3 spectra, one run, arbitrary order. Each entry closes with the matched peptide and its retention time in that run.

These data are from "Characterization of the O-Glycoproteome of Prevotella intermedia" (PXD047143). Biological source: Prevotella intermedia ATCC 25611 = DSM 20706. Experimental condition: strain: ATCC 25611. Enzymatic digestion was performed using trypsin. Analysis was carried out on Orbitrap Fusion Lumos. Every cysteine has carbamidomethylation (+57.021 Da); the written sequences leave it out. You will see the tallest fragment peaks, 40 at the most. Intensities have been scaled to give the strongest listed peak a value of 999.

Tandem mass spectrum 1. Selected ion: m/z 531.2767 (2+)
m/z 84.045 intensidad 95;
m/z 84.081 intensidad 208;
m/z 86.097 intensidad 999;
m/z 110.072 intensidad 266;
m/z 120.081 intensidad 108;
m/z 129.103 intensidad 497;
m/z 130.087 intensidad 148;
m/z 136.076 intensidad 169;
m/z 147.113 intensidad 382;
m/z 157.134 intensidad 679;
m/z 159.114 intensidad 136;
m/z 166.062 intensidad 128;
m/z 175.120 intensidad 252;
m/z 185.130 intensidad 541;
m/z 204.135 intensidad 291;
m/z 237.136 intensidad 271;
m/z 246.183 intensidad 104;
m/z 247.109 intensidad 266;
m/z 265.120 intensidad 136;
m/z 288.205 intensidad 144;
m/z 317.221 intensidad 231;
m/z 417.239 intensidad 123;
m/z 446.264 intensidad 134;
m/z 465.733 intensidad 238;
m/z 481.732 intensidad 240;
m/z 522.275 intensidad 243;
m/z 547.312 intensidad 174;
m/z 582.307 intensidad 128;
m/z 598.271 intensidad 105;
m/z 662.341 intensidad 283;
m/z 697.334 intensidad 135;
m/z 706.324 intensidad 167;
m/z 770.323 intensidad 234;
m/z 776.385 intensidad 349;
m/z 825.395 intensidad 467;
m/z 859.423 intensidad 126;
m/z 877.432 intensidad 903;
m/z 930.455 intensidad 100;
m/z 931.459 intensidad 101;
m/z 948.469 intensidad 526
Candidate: LATNDTELGK
Probability correct: 99%
Peak annotations: 147.113 y1, 204.135 y2, 317.221 y3, 446.264 y4, 547.312 y5, 662.341 y6, 776.385 y7, 877.432 y8, 948.469 y9, 185.130 b2, 129.103 y1-H2O, 130.087 y1-NH3, 859.423 y8-H2O, 930.455 y9-H2O, 465.733 y9-H2O 2+, 157.134 a2, 522.275 prec-H2O 2+, 84.045 imm. E-H2O, 84.081 imm. K-NH3, 86.097 imm. L/I, 931.459 y9-H2O M+1
Retention time: 25.0 min

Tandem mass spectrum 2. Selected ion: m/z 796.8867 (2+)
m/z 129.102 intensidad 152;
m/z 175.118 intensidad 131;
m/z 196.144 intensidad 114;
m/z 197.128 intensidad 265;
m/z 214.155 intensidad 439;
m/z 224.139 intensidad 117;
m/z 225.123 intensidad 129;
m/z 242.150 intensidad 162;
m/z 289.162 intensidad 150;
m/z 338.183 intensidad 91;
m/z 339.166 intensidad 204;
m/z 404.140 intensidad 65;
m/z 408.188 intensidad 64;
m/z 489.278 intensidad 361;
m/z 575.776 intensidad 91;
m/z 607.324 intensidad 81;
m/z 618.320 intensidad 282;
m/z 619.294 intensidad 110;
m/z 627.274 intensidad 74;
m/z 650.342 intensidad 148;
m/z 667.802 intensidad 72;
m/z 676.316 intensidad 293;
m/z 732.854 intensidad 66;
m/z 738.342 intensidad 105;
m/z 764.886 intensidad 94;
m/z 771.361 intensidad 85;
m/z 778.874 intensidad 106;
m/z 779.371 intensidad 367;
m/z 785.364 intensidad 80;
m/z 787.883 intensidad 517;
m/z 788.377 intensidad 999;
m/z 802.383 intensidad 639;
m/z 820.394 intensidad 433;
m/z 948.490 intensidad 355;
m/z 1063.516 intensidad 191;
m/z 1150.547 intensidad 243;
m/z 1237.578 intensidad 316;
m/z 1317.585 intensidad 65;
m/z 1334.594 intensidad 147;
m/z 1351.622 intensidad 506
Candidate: QLNSSDKW[Oxidation]ESINR
Probability correct: 90%
Peak annotations: 175.118 y1, 289.162 y2, 489.278 y4, 618.320 y5, 820.394 y6, 948.490 y7, 1063.516 y8, 1150.547 y9, 575.776 y9 2+, 1237.578 y10, 619.294 y10 2+, 1351.622 y11, 676.316 y11 2+, 732.854 y12 2+, 242.150 b2, 802.383 y6-H2O, 1334.594 y11-NH3, 667.802 y11-NH3 2+, 224.139 b2-H2O, 225.123 b2-NH3, 338.183 b3-H2O, 339.166 b3-NH3, 627.274 b6-H2O, 214.155 a2, 787.883 prec-H2O 2+, 788.377 prec-NH3 2+, 404.140 int. NSSD
Retention time: 23.5 min

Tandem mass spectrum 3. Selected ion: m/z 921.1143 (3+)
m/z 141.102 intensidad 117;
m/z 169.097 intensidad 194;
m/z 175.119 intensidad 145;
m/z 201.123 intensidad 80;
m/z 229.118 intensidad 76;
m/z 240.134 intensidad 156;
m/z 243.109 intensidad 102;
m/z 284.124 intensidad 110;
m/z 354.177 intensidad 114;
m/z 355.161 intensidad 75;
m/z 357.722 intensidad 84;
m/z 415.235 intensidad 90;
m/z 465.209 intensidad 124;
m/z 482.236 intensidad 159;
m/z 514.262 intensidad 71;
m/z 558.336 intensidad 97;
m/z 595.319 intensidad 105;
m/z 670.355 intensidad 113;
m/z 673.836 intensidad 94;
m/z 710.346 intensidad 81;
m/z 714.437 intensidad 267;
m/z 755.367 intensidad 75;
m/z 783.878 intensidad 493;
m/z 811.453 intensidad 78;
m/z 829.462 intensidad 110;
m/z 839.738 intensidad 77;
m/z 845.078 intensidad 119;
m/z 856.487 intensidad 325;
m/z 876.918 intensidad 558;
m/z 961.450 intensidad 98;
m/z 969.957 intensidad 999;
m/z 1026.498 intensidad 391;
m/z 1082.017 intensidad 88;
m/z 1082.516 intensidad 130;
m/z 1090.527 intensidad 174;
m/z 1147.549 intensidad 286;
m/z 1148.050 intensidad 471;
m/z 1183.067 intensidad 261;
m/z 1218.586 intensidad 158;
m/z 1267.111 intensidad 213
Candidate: IDPAANQIWWGYGTETEN[Deamidated]RGGLGVR
Probability correct: 99%
Peak annotations: 175.119 y1, 558.336 y6, 714.437 y7, 357.722 y7 2+, 829.462 y8, 415.235 y8 2+, 673.836 y13 2+, 755.367 y14 2+, 783.878 y15 2+, 876.918 y16 2+, 969.957 y17 2+, 1026.498 y18 2+, 1090.527 y19 2+, 1147.549 y20 2+, 1183.067 y21 2+, 1218.586 y22 2+, 1267.111 y23 2+, 845.078 y23 3+, 229.118 b2, 710.346 b7, 961.450 y17-NH3 2+, 1082.017 y19-NH3 2+, 201.123 a2, 141.102 int. PA-CO, 169.097 int. PA, 240.134 int. PAA, 243.109 int. NQ, 284.124 int. DPA, 354.177 int. PAAN, 355.161 int. DPAA, 482.236 int. PAANQ, 595.319 int. PAANQI, 1082.516 y19-NH3 2+ M+1, 1148.050 y20 2+ M+1
Retention time: 46.5 min